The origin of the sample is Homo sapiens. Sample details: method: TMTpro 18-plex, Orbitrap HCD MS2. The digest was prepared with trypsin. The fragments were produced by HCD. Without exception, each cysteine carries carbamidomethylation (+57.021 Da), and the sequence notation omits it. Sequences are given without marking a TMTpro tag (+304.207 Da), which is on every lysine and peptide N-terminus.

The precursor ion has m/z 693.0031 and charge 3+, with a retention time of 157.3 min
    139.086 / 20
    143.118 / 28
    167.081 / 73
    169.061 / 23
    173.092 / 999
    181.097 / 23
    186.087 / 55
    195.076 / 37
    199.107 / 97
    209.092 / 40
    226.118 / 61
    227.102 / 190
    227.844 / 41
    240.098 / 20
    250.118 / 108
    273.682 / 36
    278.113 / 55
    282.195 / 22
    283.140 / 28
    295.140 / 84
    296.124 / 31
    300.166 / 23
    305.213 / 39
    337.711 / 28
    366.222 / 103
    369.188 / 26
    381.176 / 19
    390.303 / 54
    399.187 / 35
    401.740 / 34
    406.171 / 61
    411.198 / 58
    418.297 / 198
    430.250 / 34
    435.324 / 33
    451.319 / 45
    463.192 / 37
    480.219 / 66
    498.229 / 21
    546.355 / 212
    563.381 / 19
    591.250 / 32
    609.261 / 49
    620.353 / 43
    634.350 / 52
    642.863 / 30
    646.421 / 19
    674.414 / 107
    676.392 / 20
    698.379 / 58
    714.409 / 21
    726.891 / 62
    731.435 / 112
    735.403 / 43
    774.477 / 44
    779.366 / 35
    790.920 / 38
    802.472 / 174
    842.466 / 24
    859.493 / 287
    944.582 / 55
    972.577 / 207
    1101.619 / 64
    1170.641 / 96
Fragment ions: y2 +PG at 173.092, y4 +PE at 399.187, b1 +L at 418.297, b2 +Q at 546.355, b3 +Q at 674.414, b4 +G at 731.435, b5 +A at 802.472, b6 +G at 859.493, b7 +L at 972.577, b8 +E at 1101.619, y4-H2O at 381.176, b4-NH3 at 714.409, b6-NH3 at 842.466, b9-H3PO4 at 1170.641, a1 at 390.303, a3 at 646.421, a5 at 774.477, a7 at 944.582, internal QG at 186.087, internal PE-CO at 199.107, internal PE-H2O at 209.092, internal PQ at 226.118, internal PE at 227.102, internal PQG at 283.140, internal PQGQ at 411.198, intact tag at 305.213
Peptide call: LQQGAGLES(ph)PQGQPEPG (confidence 0.99)
Modifications: phosphorylation on S9; Chemical formula: C79[13C]7H139N22[15N]2O33P; Theoretical neutral mass: 2075.9850 Da; Bonds covered: 10 of 16; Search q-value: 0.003; Taxon: Homo sapiens; Measured neutral mass: 2075.987 Da; Order taken from the database: S9-Q13, P14-E15, P16-G17